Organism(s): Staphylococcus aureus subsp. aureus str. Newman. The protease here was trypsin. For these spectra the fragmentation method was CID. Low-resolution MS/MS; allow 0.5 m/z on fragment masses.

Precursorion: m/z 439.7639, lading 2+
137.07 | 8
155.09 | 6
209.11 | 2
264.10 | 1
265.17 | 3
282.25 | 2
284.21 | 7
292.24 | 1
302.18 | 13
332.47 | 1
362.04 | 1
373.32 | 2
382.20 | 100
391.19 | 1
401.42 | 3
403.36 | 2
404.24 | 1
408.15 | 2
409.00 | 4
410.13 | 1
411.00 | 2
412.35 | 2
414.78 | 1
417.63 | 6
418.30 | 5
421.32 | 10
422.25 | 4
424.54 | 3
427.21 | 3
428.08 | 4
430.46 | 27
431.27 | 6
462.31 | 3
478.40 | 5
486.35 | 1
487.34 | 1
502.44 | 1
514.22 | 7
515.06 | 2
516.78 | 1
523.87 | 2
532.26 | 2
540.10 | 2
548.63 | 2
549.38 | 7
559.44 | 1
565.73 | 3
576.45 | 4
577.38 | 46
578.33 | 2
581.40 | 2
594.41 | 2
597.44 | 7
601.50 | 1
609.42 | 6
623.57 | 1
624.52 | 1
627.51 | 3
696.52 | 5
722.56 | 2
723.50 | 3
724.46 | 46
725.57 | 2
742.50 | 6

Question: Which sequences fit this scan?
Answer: DR(+10)PVVFK(+8) (99%)

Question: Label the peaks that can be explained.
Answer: y1 +K(+8) at 155.09, y2 +F at 302.18, y3 +V at 401.42, y5 +PV at 597.44, y6++ +R(+10) at 382.20, b2 +DR(+10) at 282.25, b4 +PV at 478.40, b5 +V at 577.38, b6 +F at 724.46, y1-H2O at 137.07, y2-H2O at 284.21, b2-NH3 at 265.17, a5 at 549.38, precursor-H2O++ at 430.46, b5 13C at 578.33, b6 13C at 725.57

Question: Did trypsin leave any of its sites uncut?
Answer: The peptide contains none.